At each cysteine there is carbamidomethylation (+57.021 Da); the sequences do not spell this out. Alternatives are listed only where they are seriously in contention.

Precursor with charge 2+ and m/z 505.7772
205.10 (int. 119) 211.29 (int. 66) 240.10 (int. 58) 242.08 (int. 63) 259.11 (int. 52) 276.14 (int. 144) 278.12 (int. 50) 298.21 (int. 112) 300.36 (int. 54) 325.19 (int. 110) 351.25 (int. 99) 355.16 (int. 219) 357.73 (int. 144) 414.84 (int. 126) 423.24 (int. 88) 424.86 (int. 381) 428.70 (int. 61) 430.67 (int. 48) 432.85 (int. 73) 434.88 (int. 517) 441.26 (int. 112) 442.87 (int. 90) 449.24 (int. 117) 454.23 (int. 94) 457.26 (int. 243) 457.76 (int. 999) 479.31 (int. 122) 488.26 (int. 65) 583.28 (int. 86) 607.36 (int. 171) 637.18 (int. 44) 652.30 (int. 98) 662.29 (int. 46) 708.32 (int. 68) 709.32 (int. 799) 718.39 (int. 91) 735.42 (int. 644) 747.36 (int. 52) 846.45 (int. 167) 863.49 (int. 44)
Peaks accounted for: 351.25 = y3 +GLR[+6.0201], 479.31 = y4 +Q, 607.36 = y5 +Q, 735.42 = y6 +Q, 276.14 = b2 +FQ, 718.39 = y6-NH3, 846.45 = y7-NH3, 259.11 = b2-NH3
Likeliest peptide: FQQQQGLR[+6.0201] (almost certain)
PTMs: a heavy SILAC label on R8; Elemental formula: C37[13C]6H69N15O13; Error: -0.2 ppm; Intensity explained: 22%; Cleavages seen: 4 of 7; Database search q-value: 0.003; From protein: Phosphoribosylformylglycinamidine synthase (PFAS, O15067); Protein positions: 295-302; Neutral mass: 1009.540 Da; Order taken from the database: F1-Q2, G6-R8

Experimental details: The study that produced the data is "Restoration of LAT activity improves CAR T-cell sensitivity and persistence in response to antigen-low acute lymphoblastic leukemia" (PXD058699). Sample source (organism): Homo sapiens. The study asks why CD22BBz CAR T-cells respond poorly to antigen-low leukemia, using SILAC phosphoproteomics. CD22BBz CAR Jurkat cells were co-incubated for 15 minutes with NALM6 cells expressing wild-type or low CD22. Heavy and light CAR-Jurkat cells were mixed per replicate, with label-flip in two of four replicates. Experimental condition: strain: Jurkat (CD22BBz CAR clone) co-incubated with NALM6; material: cells; time: 15 min co-incubation; extract: phosphopeptides (TiO2 and Fe-NTA enrichment); fraction: high pH fraction 6. Digestion: trypsin. MS2 spectra: HCD, acquired on Q Exactive HF-X.